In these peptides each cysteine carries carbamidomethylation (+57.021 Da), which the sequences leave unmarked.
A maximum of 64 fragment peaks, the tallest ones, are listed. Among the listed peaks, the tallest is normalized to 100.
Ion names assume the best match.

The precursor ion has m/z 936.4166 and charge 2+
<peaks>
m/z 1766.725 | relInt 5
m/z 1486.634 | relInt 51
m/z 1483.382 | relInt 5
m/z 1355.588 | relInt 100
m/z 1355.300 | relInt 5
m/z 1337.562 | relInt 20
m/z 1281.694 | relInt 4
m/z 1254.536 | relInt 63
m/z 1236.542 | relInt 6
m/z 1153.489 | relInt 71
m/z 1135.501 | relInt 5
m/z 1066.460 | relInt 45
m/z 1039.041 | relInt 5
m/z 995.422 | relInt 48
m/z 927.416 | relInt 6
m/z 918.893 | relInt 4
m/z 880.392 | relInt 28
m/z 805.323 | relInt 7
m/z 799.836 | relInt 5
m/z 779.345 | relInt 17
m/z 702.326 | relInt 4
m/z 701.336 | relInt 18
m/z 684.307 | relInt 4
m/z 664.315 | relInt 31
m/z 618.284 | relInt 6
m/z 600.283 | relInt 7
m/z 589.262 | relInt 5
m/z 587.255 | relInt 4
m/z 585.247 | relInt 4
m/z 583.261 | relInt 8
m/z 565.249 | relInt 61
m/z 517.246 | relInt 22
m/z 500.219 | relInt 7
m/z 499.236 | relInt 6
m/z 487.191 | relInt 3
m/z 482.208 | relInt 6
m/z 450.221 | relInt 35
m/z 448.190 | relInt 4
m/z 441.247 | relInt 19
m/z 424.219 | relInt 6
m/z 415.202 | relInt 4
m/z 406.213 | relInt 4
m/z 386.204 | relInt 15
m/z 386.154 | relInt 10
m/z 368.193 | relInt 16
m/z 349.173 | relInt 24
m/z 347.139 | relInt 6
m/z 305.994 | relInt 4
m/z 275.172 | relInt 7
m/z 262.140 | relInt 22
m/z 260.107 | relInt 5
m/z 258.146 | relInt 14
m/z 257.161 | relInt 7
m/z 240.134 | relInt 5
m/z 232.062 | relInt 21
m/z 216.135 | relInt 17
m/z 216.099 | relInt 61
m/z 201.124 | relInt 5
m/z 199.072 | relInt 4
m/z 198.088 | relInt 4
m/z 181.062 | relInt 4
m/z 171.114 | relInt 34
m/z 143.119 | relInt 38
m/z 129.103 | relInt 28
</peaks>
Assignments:
- 1355.588: y13
- 1153.489: y11
- 1254.536: y12
- 216.099: internal-SQ
- 565.249: y5
- 1486.634: y14
- 995.422: y9
- 1066.460: y10
- 143.119: a2
- 450.221: y4
- 171.114: b2
- 664.315: y6
- 880.392: y8
- 349.173: y3
- 517.246: b5
- 262.140: y2
- 1337.562: y13-H2O
- 701.336: b7-H2O
- 779.345: y7
- 216.135: internal-SK
- 368.193: b4-H2O
- 386.204: b4
- 258.146: b3
- 600.283: b6-H2O
- 500.219: b5-NH3
- 499.236: b5-H2O
- 927.416: p-H2O^2
- 347.139: internal-SQM
- 260.107: internal-QM
- 240.134: b3-H2O
- 201.124: internal-LS
- 198.088: internal-SQ-H2O
- 448.190: internal-SQMT
Possible sequences:
1. GLSQMTTSADTDVDTSKD, 0.99
Formula: C73H122N20O35S; Calculated mass: 1870.8102 Da; Cleavages seen: 15 of 17; Precursor neutral mass: 1870.819 Da

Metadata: Taxon: Homo sapiens. Tandem mass spectra were obtained by HCD.